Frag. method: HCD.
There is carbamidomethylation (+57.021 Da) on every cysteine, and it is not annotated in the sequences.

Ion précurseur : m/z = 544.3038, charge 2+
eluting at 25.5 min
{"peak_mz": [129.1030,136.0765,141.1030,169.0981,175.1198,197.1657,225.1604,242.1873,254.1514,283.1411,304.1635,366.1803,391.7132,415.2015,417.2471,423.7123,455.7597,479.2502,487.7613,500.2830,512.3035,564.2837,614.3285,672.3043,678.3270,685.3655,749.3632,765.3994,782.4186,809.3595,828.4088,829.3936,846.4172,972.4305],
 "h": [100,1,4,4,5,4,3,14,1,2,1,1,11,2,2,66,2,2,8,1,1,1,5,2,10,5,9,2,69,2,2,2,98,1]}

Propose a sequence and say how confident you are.
LKPANM[Oxidation]LER
Assignment confidence: 99%

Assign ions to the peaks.
141.1030: int(PA-CO) | 169.0981: int(PA) | 175.1198: y1 | 225.1604: b2-NH3 | 242.1873: b2 | 254.1514: b5-NH3++ | 283.1411: int(PAN) | 304.1635: y2 | 366.1803: y6-H2O++ | 391.7132: y7-CH4SO++ | 415.2015: y7-NH3++ | 417.2471: y3 | 423.7123: y7++ | 455.7597: y8-CH4SO++ | 479.2502: y8-NH3++ | 487.7613: y8++ | 500.2830: y4-CH4SO | 512.3035: prec-CH4SO++ | 564.2837: y4 | 614.3285: y5-CH4SO | 672.3043: int(PANM[Oxidation]LE) | 678.3270: y5 | 685.3655: y6-CH4SO | 749.3632: y6 | 782.4186: y7-CH4SO | 828.4088: y7-H2O | 829.3936: y7-NH3 | 846.4172: y7

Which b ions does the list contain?
b2.

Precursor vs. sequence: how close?
Theoretical m/z = 544.3001, thus error = +6.9 ppm.